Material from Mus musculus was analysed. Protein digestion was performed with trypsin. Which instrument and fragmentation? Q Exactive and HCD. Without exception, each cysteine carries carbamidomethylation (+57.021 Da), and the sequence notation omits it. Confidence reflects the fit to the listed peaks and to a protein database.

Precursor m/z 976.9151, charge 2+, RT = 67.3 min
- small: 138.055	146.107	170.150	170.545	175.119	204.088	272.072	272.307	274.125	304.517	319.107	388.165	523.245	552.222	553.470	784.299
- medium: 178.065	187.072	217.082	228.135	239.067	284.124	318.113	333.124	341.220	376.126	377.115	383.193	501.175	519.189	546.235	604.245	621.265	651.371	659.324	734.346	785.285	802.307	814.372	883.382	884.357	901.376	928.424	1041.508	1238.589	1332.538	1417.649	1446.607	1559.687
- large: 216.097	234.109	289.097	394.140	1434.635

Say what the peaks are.
- 234.11: y2
- 394.14: y3
- 621.27: y5
- 734.35: y6
- 1434.64: y13
- 187.07: b2
- 318.11: b3
- 519.19: b5
- 802.31: b8
- 901.38: b9
- 1446.61: b14
- 1559.69: b15
- 216.10: y2-H2O
- 217.08: y2-NH3
- 376.13: y3-H2O
- 377.12: y3-NH3
- 604.25: y5-NH3
- 501.18: b5-H2O
- 784.30: b8-H2O
- 785.29: b8-NH3
- 884.36: b9-NH3
- 228.14: internal-LN
- 274.13: internal-LC
- 284.12: internal-PGE
- 289.10: internal-CQ
- 319.11: internal-CSA
- 333.12: internal-MSN
- 341.22: internal-LNL
- 383.19: internal-PGEV
- 388.17: internal-NLC

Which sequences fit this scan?
GEMSNPGEVCSALNLCQS
Certainty: confident, 99%
Also possible: nothing close

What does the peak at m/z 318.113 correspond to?
That peak, m/z 318.113, is b3: the first 3 residues (GEM), charge 1+.